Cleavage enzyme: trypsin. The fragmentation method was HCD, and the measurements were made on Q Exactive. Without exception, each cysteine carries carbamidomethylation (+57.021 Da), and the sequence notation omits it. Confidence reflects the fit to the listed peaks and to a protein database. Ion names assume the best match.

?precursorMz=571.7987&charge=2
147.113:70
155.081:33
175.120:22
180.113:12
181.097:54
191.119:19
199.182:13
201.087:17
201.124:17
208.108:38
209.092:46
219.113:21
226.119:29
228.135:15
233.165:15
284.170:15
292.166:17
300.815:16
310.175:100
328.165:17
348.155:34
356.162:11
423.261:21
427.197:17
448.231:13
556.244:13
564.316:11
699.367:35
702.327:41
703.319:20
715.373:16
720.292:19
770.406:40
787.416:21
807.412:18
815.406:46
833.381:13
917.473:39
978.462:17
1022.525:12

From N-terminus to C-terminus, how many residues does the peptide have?
The peptide has 9 residues.

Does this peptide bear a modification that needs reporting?
Modifications to report: none.

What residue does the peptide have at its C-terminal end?
Residue: lysine (K).

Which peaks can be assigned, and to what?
{"y1": 147.113, "FA-CO internal": 191.119, "AE internal": 201.087, "b2-H2O": 208.108, "b2-NH3": 209.092, "FA internal": 219.113, "b2": 226.119, "y2-H2O": 292.166, "y2": 310.175, "FAE internal": 348.155, "b3-NH3": 356.162, "y3": 423.261, "b4-NH3": 427.197, "b5-NH3": 556.244, "y5": 699.367, "b6-H2O": 702.327, "y6": 770.406, "b7-H2O": 815.406, "y7": 917.473, "b8-H2O": 978.462}

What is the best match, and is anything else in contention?
1) QPFAEFIYK (99%)

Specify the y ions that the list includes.
y1, y2, y3, y5, y6 and y7.

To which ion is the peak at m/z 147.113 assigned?
Ion: y1. m/z: 147.113. Corresponds to the last residue (K), charge 1+.

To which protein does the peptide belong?
Dihydropyrimidinase (Dpys, Q63150), residues 466 to 474.

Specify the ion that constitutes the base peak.
That peak, m/z 310.175, is y2: the last 2 residues (YK), charge 1+.